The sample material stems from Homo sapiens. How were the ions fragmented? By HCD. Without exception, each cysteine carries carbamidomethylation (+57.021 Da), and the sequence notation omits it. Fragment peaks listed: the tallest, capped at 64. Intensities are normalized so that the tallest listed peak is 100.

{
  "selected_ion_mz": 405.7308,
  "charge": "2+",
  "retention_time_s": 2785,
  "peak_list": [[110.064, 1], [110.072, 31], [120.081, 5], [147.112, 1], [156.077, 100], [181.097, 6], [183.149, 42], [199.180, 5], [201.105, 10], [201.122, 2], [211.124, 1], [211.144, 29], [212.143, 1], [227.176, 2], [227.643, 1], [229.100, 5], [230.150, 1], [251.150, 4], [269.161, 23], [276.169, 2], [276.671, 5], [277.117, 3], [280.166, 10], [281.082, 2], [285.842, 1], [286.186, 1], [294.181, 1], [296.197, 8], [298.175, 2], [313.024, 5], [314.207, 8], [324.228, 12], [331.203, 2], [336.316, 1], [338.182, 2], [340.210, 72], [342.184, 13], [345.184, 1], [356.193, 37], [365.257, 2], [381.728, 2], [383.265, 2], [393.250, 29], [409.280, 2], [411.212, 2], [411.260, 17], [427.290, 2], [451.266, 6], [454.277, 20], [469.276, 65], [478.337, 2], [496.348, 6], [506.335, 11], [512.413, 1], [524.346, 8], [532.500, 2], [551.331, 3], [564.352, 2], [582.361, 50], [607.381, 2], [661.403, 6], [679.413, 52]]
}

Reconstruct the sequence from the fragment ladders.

The precursor is at m/z 405.7308, its charge is 2+, and its neutral mass is 809.447 Da.

y ions: C-terminus first, starting mass water plus a proton (19.018):
y1 156.077: +137.059 = H
y2 269.161: +113.084 = L/I
y3 356.193: +87.032 = S
y4 469.276: +113.083 = L/I
y5 582.361: +113.085 = L/I
y6 679.413: +97.052 = P
Mass difference, last y ion to MH+: 131.04 = M

We read the b series from the N-terminus, starting from a proton (1.007):
b2 229.100: +228.093 = tentatively D + L/I, or E + V, or M + P, or N + N, order unknown
b3 342.184: +113.084 = L/I

The matched peptide reads MPLLSLH and has a calculated mass of 809.447 Da. Telling L from I takes more than these masses.

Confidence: secure, 99%
Assignments: 110.07 (H immonium) | 156.08 (y1) | 183.15 (internal-PL-CO) | 199.18 (internal-LL-CO) | 201.11 (a2) | 201.12 (internal-LS) | 211.14 (internal-PL) | 227.18 (internal-LL) | 229.10 (b2) | 251.15 (y2-H2O) | 269.16 (y2) | 296.20 (internal-LLS-H2O) | 314.21 (internal-LLS) | 324.23 (internal-PLL) | 331.20 (y6-H2O^2+) | 338.18 (y3-H2O) | 340.21 (y6^2+) | 342.18 (b3) | 356.19 (y3) | 411.26 (internal-PLLS) | 427.29 (internal-LLSL) | 451.27 (y4-H2O) | 469.28 (y4) | 524.35 (internal-PLLSL) | 564.35 (y5-H2O) | 582.36 (y5) | 661.40 (y6-H2O) | 679.41 (y6)